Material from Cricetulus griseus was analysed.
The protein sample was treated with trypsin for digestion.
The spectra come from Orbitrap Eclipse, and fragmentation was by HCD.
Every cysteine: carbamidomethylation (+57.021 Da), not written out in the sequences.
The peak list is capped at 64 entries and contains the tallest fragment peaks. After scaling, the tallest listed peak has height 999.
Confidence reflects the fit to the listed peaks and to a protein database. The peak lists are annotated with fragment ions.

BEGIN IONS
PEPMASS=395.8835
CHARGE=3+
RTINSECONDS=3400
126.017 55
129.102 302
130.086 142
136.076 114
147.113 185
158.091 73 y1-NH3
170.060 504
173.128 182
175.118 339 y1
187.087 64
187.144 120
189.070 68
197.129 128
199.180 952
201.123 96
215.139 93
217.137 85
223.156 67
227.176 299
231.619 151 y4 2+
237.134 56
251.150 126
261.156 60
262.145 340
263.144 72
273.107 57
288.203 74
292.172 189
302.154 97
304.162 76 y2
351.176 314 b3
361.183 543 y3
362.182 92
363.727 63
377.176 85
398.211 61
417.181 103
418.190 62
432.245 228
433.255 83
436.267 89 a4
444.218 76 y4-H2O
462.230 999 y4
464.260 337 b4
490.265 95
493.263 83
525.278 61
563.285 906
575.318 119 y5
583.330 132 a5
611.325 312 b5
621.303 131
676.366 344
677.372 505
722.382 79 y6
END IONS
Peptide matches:
1. NVHLFITGER	confident
PTMs: none; Monoisotopic mass: 1184.6302 Da; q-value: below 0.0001; Observed mass: 1184.629 Da; Stretches of unproven order: N1-H3